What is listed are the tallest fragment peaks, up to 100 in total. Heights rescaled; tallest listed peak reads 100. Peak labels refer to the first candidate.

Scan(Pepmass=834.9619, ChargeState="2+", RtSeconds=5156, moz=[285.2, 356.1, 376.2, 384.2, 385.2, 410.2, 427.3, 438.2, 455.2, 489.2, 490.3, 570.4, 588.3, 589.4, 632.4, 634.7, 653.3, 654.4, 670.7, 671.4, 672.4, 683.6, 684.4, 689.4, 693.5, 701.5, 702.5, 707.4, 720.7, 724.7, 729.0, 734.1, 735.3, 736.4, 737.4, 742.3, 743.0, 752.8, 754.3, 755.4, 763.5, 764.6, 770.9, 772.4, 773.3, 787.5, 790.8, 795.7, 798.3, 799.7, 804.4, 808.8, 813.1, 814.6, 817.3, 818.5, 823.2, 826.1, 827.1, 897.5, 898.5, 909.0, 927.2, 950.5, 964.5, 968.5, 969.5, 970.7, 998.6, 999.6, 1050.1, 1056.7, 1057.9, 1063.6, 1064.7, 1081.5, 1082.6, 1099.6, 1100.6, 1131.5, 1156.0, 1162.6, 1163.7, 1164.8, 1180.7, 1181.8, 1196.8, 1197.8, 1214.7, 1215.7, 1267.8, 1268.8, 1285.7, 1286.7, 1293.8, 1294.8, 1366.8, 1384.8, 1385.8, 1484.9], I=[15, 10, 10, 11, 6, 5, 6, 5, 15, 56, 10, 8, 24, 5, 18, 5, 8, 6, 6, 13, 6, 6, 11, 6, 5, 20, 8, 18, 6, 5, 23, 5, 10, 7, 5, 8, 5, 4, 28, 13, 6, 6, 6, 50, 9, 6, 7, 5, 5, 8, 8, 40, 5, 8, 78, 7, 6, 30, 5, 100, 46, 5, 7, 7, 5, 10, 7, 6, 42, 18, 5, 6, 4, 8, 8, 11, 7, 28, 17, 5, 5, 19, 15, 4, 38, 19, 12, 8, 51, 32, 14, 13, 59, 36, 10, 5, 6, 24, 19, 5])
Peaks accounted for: 376.2 -> y3, 489.2 -> y4, 588.3 -> y5, 701.5 -> y6, 897.5 -> y8, 998.6 -> y9, 1099.6 -> y10, 1214.7 -> y11, 1285.7 -> y12, 1384.8 -> y13, 285.2 -> b3, 384.2 -> b4, 455.2 -> b5, 671.4 -> b7, 772.4 -> b8, 968.5 -> b10, 1081.5 -> b11, 1180.7 -> b12, 1293.8 -> b13, 684.4 -> y6-NH3, 1267.8 -> y12-H2O, 1366.8 -> y13-H2O, 438.2 -> b5-NH3, 653.3 -> b7-H2O, 754.3 -> b8-H2O, 950.5 -> b10-H2O, 1063.6 -> b11-H2O, 1162.6 -> b12-H2O, 427.3 -> a5, 826.1 -> precursor-H2O^2+, 490.3 -> y4 isotope, 589.4 -> y5 isotope, 672.4 -> b7 isotope, 702.5 -> y6 isotope, 755.4 -> b8-H2O isotope, 773.3 -> b8 isotope, 898.5 -> y8 isotope, 969.5 -> b10 isotope, 999.6 -> y9 isotope, 1100.6 -> y10 isotope, 1181.8 -> b12 isotope, 1215.7 -> y11 isotope, 1268.8 -> y12-H2O isotope, 1286.7 -> y12 isotope, 1294.8 -> b13 isotope, 1385.8 -> y13 isotope
Top candidate: GQVVADTTPVLVLNDK
Confidence: firm, 99%
Also possible: none found
Elemental formula: C73H125N19O25; Monoisotopic mass: 1667.9094 Da; Share of listed intensity explained: 67%; Bonds covered: 10 of 15; Protein match: ABC transporter, ATP-binding protein (NWMN_2582, A0A0H3KAY1); Species: Staphylococcus aureus; Observed mass: 1667.909 Da

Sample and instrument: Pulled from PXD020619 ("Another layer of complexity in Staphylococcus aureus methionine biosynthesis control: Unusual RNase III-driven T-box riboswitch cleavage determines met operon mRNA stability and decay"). The sample material stems from Staphylococcus aureus subsp. aureus str. Newman. The sample: strain: Newman; material: cells; medium: chemically defined medium without methionine; treatment: methionine addition after methionine deprivation; dose: 10 mM methionine; time: 240 min after methionine addition; method: Orbitrap Elite, label-free. The peptides come from proteins digested with trypsin. The spectra were recorded with CID fragmentation. Fragment m/z values are accurate only to about 0.5.